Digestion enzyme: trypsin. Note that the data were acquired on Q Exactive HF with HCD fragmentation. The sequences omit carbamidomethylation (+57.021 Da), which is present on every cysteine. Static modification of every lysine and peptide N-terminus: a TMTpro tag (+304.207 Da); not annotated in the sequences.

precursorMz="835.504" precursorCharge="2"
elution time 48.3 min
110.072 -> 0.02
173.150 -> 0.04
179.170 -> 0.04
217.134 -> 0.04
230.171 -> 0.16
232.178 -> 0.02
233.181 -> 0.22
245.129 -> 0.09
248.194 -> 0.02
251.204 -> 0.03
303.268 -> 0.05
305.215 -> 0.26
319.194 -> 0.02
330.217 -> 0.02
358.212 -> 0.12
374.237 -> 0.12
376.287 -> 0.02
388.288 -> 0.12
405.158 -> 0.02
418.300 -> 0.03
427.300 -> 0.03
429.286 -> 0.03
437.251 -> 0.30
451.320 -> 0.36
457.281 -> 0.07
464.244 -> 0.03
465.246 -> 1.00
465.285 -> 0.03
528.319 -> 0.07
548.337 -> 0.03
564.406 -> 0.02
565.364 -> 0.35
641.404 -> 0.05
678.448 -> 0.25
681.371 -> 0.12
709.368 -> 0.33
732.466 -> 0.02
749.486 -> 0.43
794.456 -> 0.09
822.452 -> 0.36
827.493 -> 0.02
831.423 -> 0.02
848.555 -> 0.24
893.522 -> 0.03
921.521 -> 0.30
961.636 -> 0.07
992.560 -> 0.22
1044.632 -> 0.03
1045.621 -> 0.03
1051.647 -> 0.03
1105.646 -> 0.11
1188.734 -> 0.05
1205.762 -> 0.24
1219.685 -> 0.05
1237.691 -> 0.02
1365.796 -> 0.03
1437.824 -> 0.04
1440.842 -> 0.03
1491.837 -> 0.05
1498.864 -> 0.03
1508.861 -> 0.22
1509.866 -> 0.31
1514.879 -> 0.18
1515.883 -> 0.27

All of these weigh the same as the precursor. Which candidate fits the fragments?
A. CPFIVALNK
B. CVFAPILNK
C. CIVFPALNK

Result: A, CPFIVALNK. Matching the b and y ions to the spectrum gives 14 for A, 8 for B and 10 for C.

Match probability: 99%
Fragment ions: 451.320 = y1, 565.364 = y2, 678.448 = y3, 749.486 = y4, 848.555 = y5, 961.636 = y6, 1205.762 = y8, 465.246 = b1, 709.368 = b3, 822.452 = b4, 921.521 = b5, 992.560 = b6, 1105.646 = b7, 1219.685 = b8, 548.337 = y2-NH3, 732.466 = y4-NH3, 1188.734 = y8-NH3, 437.251 = a1, 681.371 = a3, 794.456 = a4, 893.522 = a5, 217.134 = int. PF-CO, 245.129 = int. PF, 358.212 = int. PFI, 457.281 = int. PFIV, 528.319 = int. PFIVA, 641.404 = int. PFIVAL, 305.215 = whole tag